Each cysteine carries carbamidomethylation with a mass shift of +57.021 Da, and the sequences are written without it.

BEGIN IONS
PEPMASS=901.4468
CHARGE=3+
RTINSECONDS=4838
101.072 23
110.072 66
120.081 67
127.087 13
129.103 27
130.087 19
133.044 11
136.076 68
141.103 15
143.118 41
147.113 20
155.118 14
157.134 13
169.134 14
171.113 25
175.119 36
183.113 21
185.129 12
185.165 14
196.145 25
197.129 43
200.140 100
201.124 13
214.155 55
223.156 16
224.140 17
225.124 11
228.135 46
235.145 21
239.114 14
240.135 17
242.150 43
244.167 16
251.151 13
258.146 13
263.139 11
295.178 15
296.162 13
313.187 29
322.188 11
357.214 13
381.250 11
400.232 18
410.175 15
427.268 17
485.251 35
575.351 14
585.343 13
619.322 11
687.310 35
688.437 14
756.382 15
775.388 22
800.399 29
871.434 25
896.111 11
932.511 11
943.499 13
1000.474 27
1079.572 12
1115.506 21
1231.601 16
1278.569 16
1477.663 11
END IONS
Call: QLALK[+114.0429]AFTHTAQYDEAISDYFR
How sure: 0.99
Molecular formula: C122H180N32O38; Mass error: +1.8 ppm; Share of listed intensity explained: 50%; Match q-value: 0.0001
Peak assignments:
mz,ion
175.119,y1 +R
322.188,y2 +F
485.251,y3 +Y
687.310,y5 +SD
800.399,y6 +I
871.434,y7 +A
1000.474,y8 +E
1115.506,y9 +D
1278.569,y10 +Y
1477.663,y12 +AQ
242.150,b2 +QL
313.187,b3 +A
224.140,b2-18
225.124,b2-17
295.178,b3-18
296.162,b3-17
101.072,a1
214.155,a2
157.134,int. LA-28
183.113,int. IS-18
185.129,int. LA
201.124,int. IS
239.114,int. TH
427.268,int. ALK[+114.0429]
110.072,Imm-H
120.081,Imm-F
136.076,Imm-Y

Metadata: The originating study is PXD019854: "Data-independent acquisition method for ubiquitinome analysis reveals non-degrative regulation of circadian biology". The sample under study is from Homo sapiens. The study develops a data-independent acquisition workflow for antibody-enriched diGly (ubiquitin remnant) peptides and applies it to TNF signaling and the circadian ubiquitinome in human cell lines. Sample details: strain: U2OS; material: cells; treatment: MG132 (proteasome inhibitor); dose: 10 µM; time: 4 h; medium: DMEM with 10% fetal bovine serum; extract: diGly (K-ε-GG) antibody enrichment; fraction: pool P1. The digestion used trypsin. Fragmentation: HCD; instrument: Q Exactive.